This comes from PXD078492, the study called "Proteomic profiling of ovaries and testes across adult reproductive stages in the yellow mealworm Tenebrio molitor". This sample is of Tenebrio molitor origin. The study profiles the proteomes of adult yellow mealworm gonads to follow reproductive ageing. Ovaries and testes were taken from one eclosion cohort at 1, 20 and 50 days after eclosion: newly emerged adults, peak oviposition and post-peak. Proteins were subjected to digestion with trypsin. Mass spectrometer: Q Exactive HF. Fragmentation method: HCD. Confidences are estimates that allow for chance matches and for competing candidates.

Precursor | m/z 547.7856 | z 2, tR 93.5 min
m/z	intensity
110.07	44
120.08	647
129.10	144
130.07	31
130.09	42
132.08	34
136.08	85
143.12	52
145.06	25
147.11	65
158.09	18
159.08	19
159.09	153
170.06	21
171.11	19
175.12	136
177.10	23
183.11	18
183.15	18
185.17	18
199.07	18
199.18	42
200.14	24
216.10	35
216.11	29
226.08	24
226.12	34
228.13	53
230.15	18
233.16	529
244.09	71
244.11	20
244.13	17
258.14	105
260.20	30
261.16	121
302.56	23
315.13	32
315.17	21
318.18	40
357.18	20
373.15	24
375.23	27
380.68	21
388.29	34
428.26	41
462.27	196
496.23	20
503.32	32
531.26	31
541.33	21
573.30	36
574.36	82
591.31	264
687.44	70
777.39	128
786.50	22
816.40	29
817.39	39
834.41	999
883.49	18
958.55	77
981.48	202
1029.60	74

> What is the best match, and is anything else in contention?
LFGWESSLR (99%)

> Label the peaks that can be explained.
mz,ion
175.12,y1
375.23,y3
462.27,y4
591.31,y5
777.39,y6
834.41,y7
981.48,y8
261.16,b2
318.18,b3
158.09,y1-NH3
573.30,y5-H2O
380.68,y6-NH3 2+
816.40,y7-H2O
817.39,y7-NH3
233.16,a2
373.15,GWE internal
120.08,imm. F
159.09,imm. W
Likely co-fragmented peptide: SGLINEAGDVLADKIK, charge 3, m/z 548.30; its peaks: b2 145.06, y1 147.11, b3 258.14, y2 260.20, y3 388.29, y4 503.32, y6 687.44, y9 958.55, y10 1029.60